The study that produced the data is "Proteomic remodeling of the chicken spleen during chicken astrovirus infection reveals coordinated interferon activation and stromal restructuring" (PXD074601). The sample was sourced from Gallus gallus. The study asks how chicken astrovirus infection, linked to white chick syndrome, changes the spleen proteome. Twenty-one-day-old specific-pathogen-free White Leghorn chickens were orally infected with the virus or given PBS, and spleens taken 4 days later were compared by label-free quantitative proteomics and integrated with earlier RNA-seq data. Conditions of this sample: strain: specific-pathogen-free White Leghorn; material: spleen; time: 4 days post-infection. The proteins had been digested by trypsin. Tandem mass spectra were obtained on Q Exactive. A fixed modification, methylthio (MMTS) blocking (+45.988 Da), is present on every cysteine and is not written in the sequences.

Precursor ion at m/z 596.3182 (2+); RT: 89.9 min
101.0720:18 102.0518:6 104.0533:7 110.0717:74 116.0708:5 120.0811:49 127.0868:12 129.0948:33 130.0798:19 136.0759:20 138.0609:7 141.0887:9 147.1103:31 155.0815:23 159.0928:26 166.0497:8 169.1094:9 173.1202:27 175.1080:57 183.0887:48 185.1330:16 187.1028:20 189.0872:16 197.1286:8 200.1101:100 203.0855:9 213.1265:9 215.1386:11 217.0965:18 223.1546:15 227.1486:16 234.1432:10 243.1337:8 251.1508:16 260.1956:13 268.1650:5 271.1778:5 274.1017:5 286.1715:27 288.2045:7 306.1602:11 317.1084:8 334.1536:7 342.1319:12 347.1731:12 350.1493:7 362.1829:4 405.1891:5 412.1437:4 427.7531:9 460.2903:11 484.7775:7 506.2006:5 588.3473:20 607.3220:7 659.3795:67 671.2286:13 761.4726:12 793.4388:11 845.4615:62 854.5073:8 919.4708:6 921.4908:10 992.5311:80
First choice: AQFWAQTALR
Conf.: 0.99
Alternatives: n/a
Chemical formula: C55H82N16O14
Calculated monoisotopic mass: 1190.6196 Da
Error: +1.8 ppm
Share of listed intensity explained: 29%
Neutral mass: 1190.622 Da
Order not fixed by the main ion series: A1-Q2, T7-A8, L9-R10
Explained peaks:
101.0720  immonium Q
120.0811  immonium F
159.0928  immonium W
271.1778  y2-NH3
288.2045  y2
347.1731  b3
460.2903  y4
588.3473  y5
659.3795  y6
845.4615  y7
992.5311  y8